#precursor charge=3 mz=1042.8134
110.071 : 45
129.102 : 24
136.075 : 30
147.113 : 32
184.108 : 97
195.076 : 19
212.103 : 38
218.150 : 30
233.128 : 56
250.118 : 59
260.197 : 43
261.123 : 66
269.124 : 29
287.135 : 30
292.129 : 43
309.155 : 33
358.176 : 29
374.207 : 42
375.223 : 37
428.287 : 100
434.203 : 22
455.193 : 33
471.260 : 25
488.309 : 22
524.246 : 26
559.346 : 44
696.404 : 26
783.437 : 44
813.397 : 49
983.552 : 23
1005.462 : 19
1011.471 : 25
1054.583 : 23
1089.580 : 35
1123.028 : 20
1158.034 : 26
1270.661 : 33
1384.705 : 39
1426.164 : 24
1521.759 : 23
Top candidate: NPPYLYAM[Oxidation]SYNQM[Oxidation]HNSEATVSHALDIK
ID confidence: 99%
Formula: C136H204N36O45S2
Intensity explained: 66%
Backbone bonds with an ion: 14 of 26
What each peak is:
110.071 : 45 <imm(H)>
129.102 : 24 <y1-H2O>
136.075 : 30 <imm(Y)>
147.113 : 32 <y1>
184.108 : 97 <a2>
195.076 : 19 <b2-NH3>
212.103 : 38 <b2>
218.150 : 30 <?>
233.128 : 56 <internal-PY-CO>
250.118 : 59 <?>
260.197 : 43 <y2>
261.123 : 66 <internal-PY>
269.124 : 29 <?>
287.135 : 30 <?>
292.129 : 43 <b3-NH3>
309.155 : 33 <b3>
358.176 : 29 <internal-PPY>
374.207 : 42 <internal-PYL>
375.223 : 37 <y3>
428.287 : 100 <?>
434.203 : 22 <?>
455.193 : 33 <b4-NH3>
471.260 : 25 <internal-PPYL>
488.309 : 22 <y4>
524.246 : 26 <?>
559.346 : 44 <y5>
696.404 : 26 <y6>
783.437 : 44 <y7>
813.397 : 49 <?>
983.552 : 23 <y9>
1005.462 : 19 <?>
1011.471 : 25 <?>
1054.583 : 23 <y10>
1089.580 : 35 <?>
1123.028 : 20 <?>
1158.034 : 26 <?>
1270.661 : 33 <y12>
1384.705 : 39 <y13>
1426.164 : 24 <?>
1521.759 : 23 <y14>

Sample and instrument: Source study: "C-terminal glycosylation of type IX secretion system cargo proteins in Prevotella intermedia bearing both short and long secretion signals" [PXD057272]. Origin (species): Prevotella intermedia ATCC 25611 = DSM 20706. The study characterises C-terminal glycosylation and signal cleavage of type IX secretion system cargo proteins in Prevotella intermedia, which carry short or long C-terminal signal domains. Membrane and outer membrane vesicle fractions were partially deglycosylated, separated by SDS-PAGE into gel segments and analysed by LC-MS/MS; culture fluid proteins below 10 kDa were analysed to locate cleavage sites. Conditions of this sample: strain: ATCC 25611; medium: brain-heart infusion and tryptic soy broth with hemin, vitamin K and cysteine; time: 24 h growth. The enzyme used for digestion was trypsin. The instrument in this experiment was Orbitrap Fusion Lumos.